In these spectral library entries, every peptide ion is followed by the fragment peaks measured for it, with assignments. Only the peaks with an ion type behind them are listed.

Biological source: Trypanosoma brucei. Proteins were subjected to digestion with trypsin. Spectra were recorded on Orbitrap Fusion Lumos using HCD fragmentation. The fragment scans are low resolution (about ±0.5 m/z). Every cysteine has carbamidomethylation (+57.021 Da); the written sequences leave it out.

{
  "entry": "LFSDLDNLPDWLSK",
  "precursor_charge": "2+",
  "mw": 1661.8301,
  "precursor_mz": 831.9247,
  "peak_list": [[1403.77,302,"y12 iso1"],[1402.76,277,"y12"],[1315.75,99,"y11"],[1201.71,77,"y10 iso1"],[1200.69,105,"y10"],[1088.69,192,"y9 iso1"],[1087.60,249,"y9"],[973.53,89,"y8 iso1"],[972.52,163,"y8"],[859.56,98,"y7 iso1"],[858.50,153,"y7"],[788.38,74,"b7-NH3"],[746.43,450,"y6 iso1"],[745.42,1000,"y6"],[727.43,83,"y6-H2O"],[658.38,120,"y11^2+"],[548.34,67,"a5"],[534.41,103,"y4 iso1"],[533.35,267,"y4"],[515.26,61,"y4-H2O"],[463.22,155,"b4"],[445.25,88,"b4-H2O"],[435.31,73,"a4"],[348.18,104,"b3"],[347.25,150,"y3"],[261.20,338,"b2"],[233.15,787,"a2"],[159.09,62,"immonium W"],[147.08,106,"y1"]]
}
P(correct): 0.99